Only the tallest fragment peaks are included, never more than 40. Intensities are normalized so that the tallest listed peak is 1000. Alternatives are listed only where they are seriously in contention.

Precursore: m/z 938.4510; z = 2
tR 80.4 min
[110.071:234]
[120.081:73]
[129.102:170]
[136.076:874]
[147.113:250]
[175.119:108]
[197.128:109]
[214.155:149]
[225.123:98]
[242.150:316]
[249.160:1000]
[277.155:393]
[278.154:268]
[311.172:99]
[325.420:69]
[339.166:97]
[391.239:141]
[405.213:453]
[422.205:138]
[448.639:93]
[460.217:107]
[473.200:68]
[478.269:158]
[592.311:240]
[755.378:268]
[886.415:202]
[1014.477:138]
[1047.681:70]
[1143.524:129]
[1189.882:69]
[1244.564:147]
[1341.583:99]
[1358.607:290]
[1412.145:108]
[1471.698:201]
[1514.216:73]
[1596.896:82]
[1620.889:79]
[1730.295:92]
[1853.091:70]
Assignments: 249.16 (a2), 136.08 (Y immonium), 405.21 (b3), 277.16 (b2), 242.15 (internal-LQ), 1358.61 (y11), 755.38 (y6), 278.15 (y2), 147.11 (y1), 592.31 (y5), 886.42 (y7), 1471.70 (y12), 129.10 (y1-H2O), 478.27 (y4), 214.16 (internal-LQ-CO), 1244.56 (y10), 391.24 (y3), 1014.48 (y8), 1143.52 (y9), 1341.58 (y11-NH3), 473.20 (internal-NTEQ)
Best candidate: YLQLNTEQMYNSLMK, 99%
PTMs: none; Elemental formula: C82H130N20O26S2; Theoretical neutral mass: 1874.8907 Da; Precursor error: -1.7 ppm; Backbone bonds with an ion: 13 of 14; Observed mass: 1874.887 Da; Order not shown by the fragments: Y1-L2

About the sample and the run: Sample from Homo sapiens. The technique used to fragment the peptides was HCD.